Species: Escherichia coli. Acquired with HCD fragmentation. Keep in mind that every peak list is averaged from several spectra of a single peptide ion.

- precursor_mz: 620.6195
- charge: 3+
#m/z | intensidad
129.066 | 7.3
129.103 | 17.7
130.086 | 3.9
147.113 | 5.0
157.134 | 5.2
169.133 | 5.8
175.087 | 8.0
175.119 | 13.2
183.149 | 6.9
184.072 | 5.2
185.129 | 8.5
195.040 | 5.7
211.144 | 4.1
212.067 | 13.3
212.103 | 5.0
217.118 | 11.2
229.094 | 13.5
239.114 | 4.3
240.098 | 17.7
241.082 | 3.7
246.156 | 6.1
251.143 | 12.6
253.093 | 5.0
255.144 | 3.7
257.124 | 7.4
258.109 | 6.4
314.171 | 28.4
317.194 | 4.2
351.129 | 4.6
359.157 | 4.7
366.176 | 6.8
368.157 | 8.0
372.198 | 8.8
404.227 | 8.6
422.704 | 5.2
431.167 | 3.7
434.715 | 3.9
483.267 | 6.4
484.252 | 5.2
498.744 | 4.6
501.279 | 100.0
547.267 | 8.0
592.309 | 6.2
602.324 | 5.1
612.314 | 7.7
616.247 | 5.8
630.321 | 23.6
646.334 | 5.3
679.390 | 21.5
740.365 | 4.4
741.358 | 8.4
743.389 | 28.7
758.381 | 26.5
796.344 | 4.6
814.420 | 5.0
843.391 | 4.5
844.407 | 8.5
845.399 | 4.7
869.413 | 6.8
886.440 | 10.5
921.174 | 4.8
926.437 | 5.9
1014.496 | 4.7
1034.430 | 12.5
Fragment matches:
- 175.119: y1 +R
- 547.267: y4 +QM(+15.99)P
- 646.334: y5 +V
- 743.389: y6 +P
- 372.198: y6^2+
- 814.420: y7 +A
- 185.129: b2 +LA
- 314.171: b3 +E
- 255.144: y2-17
- 483.267: y4-64
- 679.390: y6-64
- 157.134: a2
Proposed peptides:
  LAESEASN(+0.98)DQAPVQM(+15.99)PR	fairly confident
Modified residues: deamidation on N8 and oxidation on M15
Monoisotopic mass: 1858.8367 Da
Source protein: Z-ring associated protein G (zapG, P0ADW3)
Protein's organism: Escherichia coli
Order not shown by the fragments: L1-A2, S4-Q10, Q14-P16